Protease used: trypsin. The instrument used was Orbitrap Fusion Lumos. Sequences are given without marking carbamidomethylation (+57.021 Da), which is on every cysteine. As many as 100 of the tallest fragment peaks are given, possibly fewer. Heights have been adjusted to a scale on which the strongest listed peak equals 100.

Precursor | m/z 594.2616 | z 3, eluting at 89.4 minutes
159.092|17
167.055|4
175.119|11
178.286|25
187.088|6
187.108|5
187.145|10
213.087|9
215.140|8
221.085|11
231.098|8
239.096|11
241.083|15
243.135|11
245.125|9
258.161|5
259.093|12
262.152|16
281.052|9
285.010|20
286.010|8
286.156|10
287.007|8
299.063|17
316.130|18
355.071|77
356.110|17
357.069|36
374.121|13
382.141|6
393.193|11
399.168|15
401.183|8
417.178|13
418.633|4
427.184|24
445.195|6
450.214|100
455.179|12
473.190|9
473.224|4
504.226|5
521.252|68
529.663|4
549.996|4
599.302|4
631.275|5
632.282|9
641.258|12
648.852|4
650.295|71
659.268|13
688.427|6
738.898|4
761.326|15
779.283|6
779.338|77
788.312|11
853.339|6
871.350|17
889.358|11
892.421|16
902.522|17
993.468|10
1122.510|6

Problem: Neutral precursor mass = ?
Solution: By the relation M = (m/z − 1.00728) × 3, M is 1779.763 Da.

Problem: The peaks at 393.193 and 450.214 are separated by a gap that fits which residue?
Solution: Peak-to-peak difference 57.021; matches glycine (G), residue mass 57.021.

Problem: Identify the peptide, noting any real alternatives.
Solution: EEDVWETLEEAGMSR [firm, 99%]

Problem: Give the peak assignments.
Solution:
- immonium W, 159.092
- y1, 175.119
- internal-TL-CO, 187.145
- internal-TL, 215.140
- a2, 231.098
- b2-H2O, 241.083
- internal-LE, 243.135
- y2-NH3, 245.125
- internal-VW-CO, 258.161
- b2, 259.093
- y2, 262.152
- internal-VW, 286.156
- internal-WE, 316.130
- b3-H2O, 356.110
- b3, 374.121
- y3, 393.193
- internal-WET-H2O, 399.168
- internal-DVW, 401.183
- internal-WET, 417.178
- a4, 445.195
- y4, 450.214
- b4-H2O, 455.179
- b4, 473.190
- internal-ETLE, 473.224
- y5-NH3, 504.226
- y5, 521.252
- a5, 631.275
- y6-H2O, 632.282
- b5-H2O, 641.258
- y6, 650.295
- b5, 659.268
- y7-H2O, 761.326
- y7, 779.338
- b6, 788.312
- b7-H2O, 871.350
- b7, 889.358
- y8, 892.421
- y9, 993.468
- y10, 1122.510

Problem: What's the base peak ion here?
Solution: What appears at m/z 450.214 is y4, namely the last 4 residues (GMSR), charge 1+.